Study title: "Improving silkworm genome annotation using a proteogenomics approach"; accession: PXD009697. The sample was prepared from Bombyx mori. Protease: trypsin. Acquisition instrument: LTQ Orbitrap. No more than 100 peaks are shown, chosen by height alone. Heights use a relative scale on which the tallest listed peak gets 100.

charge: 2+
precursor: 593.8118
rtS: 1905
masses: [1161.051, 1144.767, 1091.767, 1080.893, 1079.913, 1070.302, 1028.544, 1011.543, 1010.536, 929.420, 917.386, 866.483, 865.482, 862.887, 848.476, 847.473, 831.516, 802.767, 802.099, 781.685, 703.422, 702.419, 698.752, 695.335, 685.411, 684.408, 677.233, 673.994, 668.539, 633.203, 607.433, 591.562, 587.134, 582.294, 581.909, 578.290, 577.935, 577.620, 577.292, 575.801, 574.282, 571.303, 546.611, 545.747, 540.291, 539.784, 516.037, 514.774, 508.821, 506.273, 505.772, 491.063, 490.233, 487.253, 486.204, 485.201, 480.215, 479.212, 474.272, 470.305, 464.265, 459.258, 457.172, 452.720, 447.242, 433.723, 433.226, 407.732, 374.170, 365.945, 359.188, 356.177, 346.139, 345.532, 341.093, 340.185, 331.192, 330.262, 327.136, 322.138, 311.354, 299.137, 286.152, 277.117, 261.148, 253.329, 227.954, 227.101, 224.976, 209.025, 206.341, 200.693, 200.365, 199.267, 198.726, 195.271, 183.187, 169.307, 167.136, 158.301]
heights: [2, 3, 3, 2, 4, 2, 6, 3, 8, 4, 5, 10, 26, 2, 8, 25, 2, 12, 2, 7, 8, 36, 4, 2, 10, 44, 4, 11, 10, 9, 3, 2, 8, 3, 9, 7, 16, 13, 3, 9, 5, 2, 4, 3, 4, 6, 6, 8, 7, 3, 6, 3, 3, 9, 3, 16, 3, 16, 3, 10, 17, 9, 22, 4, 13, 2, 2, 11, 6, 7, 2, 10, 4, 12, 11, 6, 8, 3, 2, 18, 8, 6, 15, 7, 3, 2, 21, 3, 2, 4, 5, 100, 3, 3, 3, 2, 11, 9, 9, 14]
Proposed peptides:
1. TGYYPLMLTK, probability 0.35
Precursor neutral mass: 1185.609 Da
Identified fragments: b3+ 322.138, int(LMLT) 459.258, y4-H2O+ 474.272, b4+ 485.201, b4+ M+1 486.204, y8-H2O++ 505.772, y8-H2O++ M+1 506.273, y8++ 514.774, y6-H2O+ 684.408, y6-H2O+ M+1 685.411, b6+ 695.335, y6+ 702.419, y6+ M+1 703.422, y7-H2O+ 847.473, y7-H2O+ M+1 848.476, y7+ 865.482, y7+ M+1 866.483, y8-H2O+ 1010.536, y8-H2O+ M+1 1011.543, y8+ 1028.544